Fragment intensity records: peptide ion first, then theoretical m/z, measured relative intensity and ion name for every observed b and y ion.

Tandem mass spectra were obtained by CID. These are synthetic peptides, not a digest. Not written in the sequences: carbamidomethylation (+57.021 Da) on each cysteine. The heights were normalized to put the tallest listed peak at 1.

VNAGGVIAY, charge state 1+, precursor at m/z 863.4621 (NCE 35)
253.12|0.01 y2, 285.16|0.03 b3
342.18|0.01 b4, 366.20|0.01 y3
399.20|0.09 b5, 465.27|0.02 y4
498.27|0.29 b6, 522.29|0.02 y5
579.31|0.04 y6, 611.35|0.56 b7
650.35|0.13 y7, 682.39|1.00 b8
764.39|0.04 y8

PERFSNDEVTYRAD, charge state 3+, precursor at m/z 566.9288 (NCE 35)
181.10|0.01 y3++, 192.11|0.01 b3++
205.08|0.01 y2, 227.10|0.02 b2
262.63|0.01 y4++, 309.16|0.01 b5++
313.15|0.06 y5++, 361.18|0.06 y3
362.68|0.03 y6++, 366.18|0.04 b6++
383.20|0.04 b3, 423.69|0.51 b7++
427.21|0.01 y7++, 484.72|0.01 y8++
488.21|0.42 b8++, 524.25|0.42 y4
530.27|0.03 b4, 537.75|0.33 b9++
585.26|0.01 y10++, 588.27|0.08 b10++
617.30|0.02 b5, 625.29|1.00 y5
658.79|0.01 y11++, 669.80|0.01 b11++
724.36|0.34 y6, 731.35|0.05 b6
736.84|0.04 y12++, 747.85|0.04 b12++
783.37|0.08 b13++, 801.36|0.04 y13++
846.37|0.05 b7, 853.41|0.07 y7
968.43|0.01 y8, 975.42|0.18 b8
1074.49|0.04 b9, 1082.47|0.01 y9
1169.51|0.01 y10, 1175.53|0.01 b10

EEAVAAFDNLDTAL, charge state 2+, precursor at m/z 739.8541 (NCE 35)
259.09|0.02 b2, 304.19|0.03 y3
330.13|0.08 b3, 419.21|0.07 y4
429.20|0.20 b4, 500.24|0.19 b5
532.30|0.06 y5, 571.27|0.73 b6
646.34|0.16 y6, 718.34|0.92 b7
761.37|0.58 y7, 833.37|0.12 b8
908.44|1.00 y8, 947.41|0.07 b9
979.47|0.35 y9, 1050.51|0.45 y10
1060.49|0.22 b10, 1149.58|0.05 y11
1175.52|0.15 b11, 1220.62|0.04 y12
1276.57|0.25 b12, 1347.61|0.15 b13
1349.66|0.01 y13

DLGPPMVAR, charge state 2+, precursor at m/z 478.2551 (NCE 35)
175.12|0.02 y1, 229.12|0.27 b2
246.16|0.04 y2, 286.14|0.09 b3
287.16|0.02 y5++, 335.69|0.71 y6++
345.22|0.03 y3, 364.20|0.45 y7++
383.19|0.03 b4, 420.74|0.04 y8++
480.25|0.01 b5, 573.32|0.12 y5
611.29|0.02 b6, 670.37|0.20 y6
710.35|0.03 b7, 727.39|1.00 y7
781.39|0.02 b8, 840.48|0.01 y8

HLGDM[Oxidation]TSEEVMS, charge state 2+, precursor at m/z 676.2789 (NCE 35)
237.09|0.06 y2, 251.15|0.01 b2
308.17|0.01 b3, 336.14|0.01 b6++
336.16|0.01 y3, 379.66|0.01 b7++
423.20|0.01 b4, 444.18|0.01 b8++
465.20|0.02 y4, 508.70|0.05 b9++
558.24|0.29 b10++, 570.23|0.04 b5
594.24|0.03 y5, 623.76|1.00 b11++
671.28|0.01 b6, 681.28|0.01 y6
758.31|0.02 b7, 782.32|0.01 y7
887.36|0.04 b8, 929.36|0.01 y8
1016.40|0.08 b9, 1044.39|0.01 y9
1101.41|0.01 y10, 1115.47|0.29 b10
1246.51|0.01 b11

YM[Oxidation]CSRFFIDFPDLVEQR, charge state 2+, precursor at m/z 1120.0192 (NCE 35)
311.11|0.01 b2, 432.22|0.01 y3
471.14|0.01 b3, 502.26|0.01 y8++
531.29|0.01 y4, 558.17|0.01 b4
559.78|0.01 y9++, 561.25|0.01 b8++
616.32|0.01 y10++, 618.76|0.01 b9++
644.37|0.27 y5, 689.85|0.01 y11++
692.30|0.01 b10++, 714.27|0.01 b5
759.40|0.03 y6, 763.39|0.03 y12++
798.34|0.01 b12++, 841.44|0.01 y13++
854.88|0.01 b13++, 856.45|0.05 y7
861.34|0.01 b6, 884.95|0.02 y14++
964.97|0.02 y15++, 968.93|0.01 b15++
1003.52|1.00 y8, 1008.41|0.01 b7
1032.96|0.01 b16++, 1038.49|0.01 y16++
1121.49|0.01 b8, 1231.63|0.01 y10
1236.52|0.65 b9, 1378.70|0.02 y11
1383.59|0.03 b10, 1480.64|0.01 b11
1525.77|0.03 y12, 1595.67|0.20 b12
1681.87|0.01 y13, 1708.75|0.01 b13
1768.90|0.01 y14, 1807.82|0.01 b14
1928.93|0.01 y15, 1936.86|0.07 b15

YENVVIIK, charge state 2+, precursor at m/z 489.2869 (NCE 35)
147.11|0.02 y1, 260.20|0.04 y2
293.11|0.33 b2, 343.23|0.01 y6++
373.28|0.08 y3, 407.16|0.06 b3
472.35|0.14 y4, 506.22|0.05 b4
571.42|0.10 y5, 605.29|0.04 b5
685.46|1.00 y6, 718.38|0.05 b6
814.50|0.14 y7, 831.46|0.05 b7

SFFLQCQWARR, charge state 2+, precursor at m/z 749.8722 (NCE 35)
235.11|0.29 b2, 331.22|0.03 y2
358.70|0.06 y5++, 382.18|0.87 b3
402.26|0.11 y3, 438.72|0.09 y6++
495.26|0.26 b4, 502.75|0.22 y7++
559.29|0.17 y8++, 588.34|0.14 y4
623.32|0.10 b5, 632.82|0.46 y9++
706.36|0.27 y10++, 716.40|0.18 y5
783.35|0.08 b6, 876.43|0.15 y6
911.41|0.05 b7, 1004.48|0.09 y7
1097.49|0.10 b8, 1117.57|0.06 y8
1168.52|0.07 b9, 1264.64|0.03 y9
1324.63|1.00 b10, 1411.71|0.01 y10

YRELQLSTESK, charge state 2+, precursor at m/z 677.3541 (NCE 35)
234.14|0.27 y2, 276.14|0.01 y5++
320.17|0.06 b2, 332.68|0.01 y6++
363.19|0.04 y3, 402.22|0.01 b6++
445.74|0.03 b7++, 449.21|0.05 b3
453.25|0.01 y8++, 464.24|0.12 y4
496.26|0.01 b8++, 551.27|0.29 y5
560.79|0.01 b9++, 562.30|0.08 b4
595.82|0.04 y10++, 604.30|0.02 b10++
664.35|0.15 y6, 690.36|0.26 b5
792.41|0.06 y7, 803.44|0.43 b6
890.47|0.18 b7, 905.49|0.06 y8
991.52|0.17 b8, 1034.54|0.12 y9
1120.56|1.00 b9, 1190.64|0.04 y10
1207.60|0.25 b10

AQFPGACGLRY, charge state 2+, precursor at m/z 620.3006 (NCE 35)
182.08|0.01 y1, 200.10|0.17 b2
334.66|0.01 y5++, 338.18|0.06 y2
347.17|0.31 b3, 370.18|0.01 y6++
444.22|0.01 b4, 447.22|0.20 y8++
451.27|0.01 y3, 501.25|0.01 b5
508.29|0.05 y4, 520.75|0.80 y9++
529.76|0.26 b10++, 572.28|0.05 b6
584.78|0.01 y10++, 668.32|0.09 y5
732.31|0.02 b7, 739.36|0.02 y6
789.33|0.01 b8, 796.38|0.04 y7
893.43|1.00 y8, 902.42|0.06 b9
1040.50|0.29 y9, 1058.52|0.01 b10

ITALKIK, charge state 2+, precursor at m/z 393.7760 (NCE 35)
147.11|0.03 y1, 215.14|0.33 b2
251.19|0.01 y4++, 260.20|0.03 y2
264.18|0.01 b5++, 286.18|0.04 b3
286.71|0.04 y5++, 337.23|0.10 y6++
388.29|0.05 y3, 399.26|0.02 b4
501.38|0.10 y4, 527.36|0.02 b5
572.41|1.00 y5, 640.44|0.06 b6
673.46|0.30 y6

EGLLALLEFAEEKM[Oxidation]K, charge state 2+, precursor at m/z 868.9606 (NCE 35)
294.15|0.11 y2, 300.16|0.08 b3
413.24|0.06 b4, 422.24|0.17 y3
449.72|0.01 y7++, 484.28|0.21 b5
514.24|0.01 y8++, 551.29|0.29 y4
570.78|0.03 y9++, 597.36|0.29 b6
627.33|0.06 y10++, 662.84|0.22 y11++
680.33|0.22 y5, 710.44|0.18 b7
719.39|0.23 y12++, 722.39|0.01 b13++
751.37|0.41 y6, 775.93|0.06 y13++
804.44|0.16 y14++, 839.49|0.26 b8
898.43|0.73 y7, 986.56|0.17 b9
1027.48|0.90 y8, 1057.59|0.18 b10
1140.56|1.00 y9, 1186.64|0.19 b11
1253.64|0.65 y10, 1315.68|0.27 b12
1324.68|0.43 y11, 1437.77|0.05 y12
1443.77|0.09 b13, 1590.81|0.11 b14
1607.87|0.01 y14

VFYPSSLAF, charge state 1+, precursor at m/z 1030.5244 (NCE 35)
350.21|0.01 y3, 410.21|0.02 b3
437.24|0.01 y4, 507.26|0.01 b4
524.27|0.01 y5, 594.29|0.05 b5
621.32|1.00 y6, 681.32|0.12 b6
784.39|0.68 y7, 794.41|0.72 b7
865.45|0.83 b8, 931.46|0.01 y8

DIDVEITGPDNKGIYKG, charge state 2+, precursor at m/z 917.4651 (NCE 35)
344.15|0.27 b3, 367.20|0.11 y3
443.21|0.11 b4, 480.28|0.01 y4
496.26|0.01 y9++, 524.77|0.02 y10++
537.30|0.10 y5, 572.26|0.31 b5
575.30|0.03 y11++, 631.84|0.10 y12++
649.32|0.01 b12++, 665.40|0.07 y6
677.83|0.01 b13++, 685.34|0.21 b6
696.36|0.10 y13++, 734.37|0.03 b14++
745.90|0.51 y14++, 779.44|0.60 y7
786.39|0.19 b7, 803.41|0.22 y15++
815.90|0.03 b15++, 843.41|0.10 b8
859.95|0.47 y16++, 894.47|0.05 y8
940.46|0.01 b9, 991.52|0.43 y9
1048.54|0.95 y10, 1055.49|0.07 b10
1149.59|1.00 y11, 1169.53|0.02 b11
1262.67|0.38 y12, 1297.63|0.02 b12
1354.65|0.06 b13, 1391.72|0.22 y13
1467.73|0.42 b14, 1490.78|0.01 y14
1605.81|0.01 y15, 1630.80|0.19 b15